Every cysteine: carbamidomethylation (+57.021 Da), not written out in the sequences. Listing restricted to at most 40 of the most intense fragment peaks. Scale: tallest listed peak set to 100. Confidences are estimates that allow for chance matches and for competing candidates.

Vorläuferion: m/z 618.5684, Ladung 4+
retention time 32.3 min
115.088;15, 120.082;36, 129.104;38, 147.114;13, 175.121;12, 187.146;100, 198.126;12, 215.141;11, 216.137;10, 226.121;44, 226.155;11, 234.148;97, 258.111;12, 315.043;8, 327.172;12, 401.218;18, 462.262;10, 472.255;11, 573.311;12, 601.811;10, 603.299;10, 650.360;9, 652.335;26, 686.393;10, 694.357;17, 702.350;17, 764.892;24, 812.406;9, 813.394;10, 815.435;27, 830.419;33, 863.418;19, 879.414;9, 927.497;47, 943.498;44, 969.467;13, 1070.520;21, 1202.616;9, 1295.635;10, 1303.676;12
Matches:
1. IPKEAFEQPQTSSTPPRDLDSK (90%)
Modified residues: none
Error: +4.2 ppm
Cleavages seen: 9 of 21
Organism: Homo sapiens
Annotated peaks:
120.082 → F immonium
129.104 → y1-H2O
147.114 → y1
198.126 → int QP-CO
216.137 → y2-H2O
226.121 → int QP
226.155 → int PK
234.148 → y2
258.111 → int EQ
327.172 → int PQT
462.262 → y4
472.255 → b8++
573.311 → int PKEAF
601.811 → y11++
652.335 → y12++
686.393 → b6
694.357 → int PPRDLD
702.350 → int PKEAFE
764.892 → y14++
812.406 → b15-H2O++
815.435 → b7
927.497 → y8
943.498 → b8
1202.616 → y11

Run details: The biological source of the sample is Homo sapiens. Digested with trypsin. Fragmentation was carried out by HCD.